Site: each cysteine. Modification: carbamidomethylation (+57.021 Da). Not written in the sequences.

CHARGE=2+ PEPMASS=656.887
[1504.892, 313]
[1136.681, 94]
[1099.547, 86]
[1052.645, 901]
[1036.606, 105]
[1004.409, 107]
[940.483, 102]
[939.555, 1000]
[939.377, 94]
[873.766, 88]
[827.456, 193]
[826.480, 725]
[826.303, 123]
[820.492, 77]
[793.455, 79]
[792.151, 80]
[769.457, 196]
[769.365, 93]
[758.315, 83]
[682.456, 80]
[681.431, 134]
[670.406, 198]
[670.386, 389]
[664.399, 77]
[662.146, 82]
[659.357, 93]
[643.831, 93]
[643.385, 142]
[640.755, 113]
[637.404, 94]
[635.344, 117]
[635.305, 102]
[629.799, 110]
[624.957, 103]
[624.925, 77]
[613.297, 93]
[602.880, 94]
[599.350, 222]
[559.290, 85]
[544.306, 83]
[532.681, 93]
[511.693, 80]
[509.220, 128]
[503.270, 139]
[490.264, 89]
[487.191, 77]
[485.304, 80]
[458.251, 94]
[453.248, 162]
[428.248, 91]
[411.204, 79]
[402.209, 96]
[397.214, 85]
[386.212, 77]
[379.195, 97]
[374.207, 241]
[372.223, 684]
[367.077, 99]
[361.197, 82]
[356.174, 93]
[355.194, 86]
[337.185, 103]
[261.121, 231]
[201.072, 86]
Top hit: IM(+15.99)LLGVANLPQK
Confidence in the match: almost certain, 99%
Modifications: oxidation on M2
Molecular formula: C59H105N15O16S
Calculated mass: 1311.7584 Da
Intensity explained: 48%
Cleavages seen: 8 of 11
Source protein: Angiotensin-converting enzyme (ace, A0A8C9ZVH2)
Position in protein: 141-152
Order not fixed by the main ion series: I1-M2, P10-K12
Interpreted peaks: y3-17 355.19; y3 372.22; b3 374.21; int. NLPQ 453.25; y4 485.30; b5 544.31; y5 599.35; b6 643.39; y6 670.39; y7 769.46; y8 826.48; y9 939.56; y10 1052.65

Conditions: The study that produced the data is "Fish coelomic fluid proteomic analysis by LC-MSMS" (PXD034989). Peptides were generated by digestion with trypsin. Acquisition instrument: timsTOF Pro.